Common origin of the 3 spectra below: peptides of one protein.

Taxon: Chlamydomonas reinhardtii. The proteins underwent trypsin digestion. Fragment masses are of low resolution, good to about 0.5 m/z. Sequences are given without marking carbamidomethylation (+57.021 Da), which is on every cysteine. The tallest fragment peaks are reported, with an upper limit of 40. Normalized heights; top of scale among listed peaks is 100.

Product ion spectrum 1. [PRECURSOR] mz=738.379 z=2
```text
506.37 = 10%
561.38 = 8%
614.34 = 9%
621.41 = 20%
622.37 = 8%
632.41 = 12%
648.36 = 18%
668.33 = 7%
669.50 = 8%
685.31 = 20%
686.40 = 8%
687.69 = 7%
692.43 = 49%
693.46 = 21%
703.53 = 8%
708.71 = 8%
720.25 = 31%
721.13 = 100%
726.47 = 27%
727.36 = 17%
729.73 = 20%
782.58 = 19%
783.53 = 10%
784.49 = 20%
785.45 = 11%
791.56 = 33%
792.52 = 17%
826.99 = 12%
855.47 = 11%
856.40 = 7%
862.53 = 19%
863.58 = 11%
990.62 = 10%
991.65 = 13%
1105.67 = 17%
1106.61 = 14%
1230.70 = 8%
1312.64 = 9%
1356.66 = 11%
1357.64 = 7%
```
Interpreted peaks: {"y4": 506.37, "y5": 621.41, "y6": 692.43, "y7": 791.56, "y8": 862.53, "y9": 990.62, "y10": 1105.67, "b6": 614.34, "b7": 685.31, "b8": 784.49, "b9": 855.47, "b12": 1230.70, "b7-NH3": 668.33, "precursor-H2O++": 729.73, "y5 isotope": 622.37, "b7 isotope": 686.40, "y6 isotope": 693.46, "b8 isotope": 785.45, "y7 isotope": 792.52, "b9 isotope": 856.40, "y8 isotope": 863.58, "y10 isotope": 1106.61}
Rank 1: GVDVDQAVADFLAR
Chance of being right: 99%

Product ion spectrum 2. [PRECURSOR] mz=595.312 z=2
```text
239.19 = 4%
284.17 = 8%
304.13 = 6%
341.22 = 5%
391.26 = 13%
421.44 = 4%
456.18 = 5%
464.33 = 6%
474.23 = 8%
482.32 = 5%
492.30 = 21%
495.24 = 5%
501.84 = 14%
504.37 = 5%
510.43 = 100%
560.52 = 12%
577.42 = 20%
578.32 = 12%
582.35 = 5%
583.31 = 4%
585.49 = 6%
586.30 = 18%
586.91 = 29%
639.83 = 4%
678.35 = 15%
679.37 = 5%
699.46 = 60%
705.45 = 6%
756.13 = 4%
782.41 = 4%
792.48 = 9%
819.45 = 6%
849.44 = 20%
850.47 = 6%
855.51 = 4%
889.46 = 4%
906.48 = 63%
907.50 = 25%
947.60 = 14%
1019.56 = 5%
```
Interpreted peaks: {"y2": 304.13, "y3": 391.26, "y4": 504.37, "y6": 678.35, "y7": 792.48, "y8": 849.44, "y9": 906.48, "y10": 1019.56, "y10++": 510.43, "b3": 284.17, "b4": 341.22, "y9-NH3": 889.46, "b6-NH3": 495.24, "b7-NH3": 582.35, "b9-NH3": 782.41, "precursor-H2O++": 586.30, "y6 isotope": 679.37, "y8 isotope": 850.47, "y9 isotope": 907.50}
Rank 1: GLIGGNSSLSER
Chance of being right: 99%

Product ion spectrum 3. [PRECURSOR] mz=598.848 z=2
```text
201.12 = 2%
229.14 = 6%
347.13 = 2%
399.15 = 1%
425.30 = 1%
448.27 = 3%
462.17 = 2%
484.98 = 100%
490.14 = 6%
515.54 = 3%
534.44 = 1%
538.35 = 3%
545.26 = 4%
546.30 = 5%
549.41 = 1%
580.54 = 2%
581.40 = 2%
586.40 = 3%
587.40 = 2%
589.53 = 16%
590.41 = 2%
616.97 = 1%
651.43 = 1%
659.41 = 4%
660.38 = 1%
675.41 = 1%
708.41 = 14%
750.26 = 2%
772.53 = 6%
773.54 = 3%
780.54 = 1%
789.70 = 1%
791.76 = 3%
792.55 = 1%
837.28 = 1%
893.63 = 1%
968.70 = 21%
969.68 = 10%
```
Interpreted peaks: {"y4": 546.30, "y5": 659.41, "y6": 772.53, "y8": 968.70, "y8++": 484.98, "b2": 229.14, "b4": 425.30, "b5": 538.35, "b6": 651.43, "a2": 201.12, "precursor-H2O++": 589.53, "y5 isotope": 660.38, "y6 isotope": 773.54, "y8 isotope": 969.68}
Rank 1: VEPVIIELER
Chance of being right: 99%

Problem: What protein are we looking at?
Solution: 6-phosphofructo-2-kinase domain-containing protein (CHLRE_16g691888v5, A0A2K3CWA5).

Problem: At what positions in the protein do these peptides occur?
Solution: GVDVDQAVADFLAR (348-361), GLIGGNSSLSER (475-486), VEPVIIELER (589-598).

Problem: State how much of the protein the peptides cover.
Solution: 36 of 746 residues, which is 5%.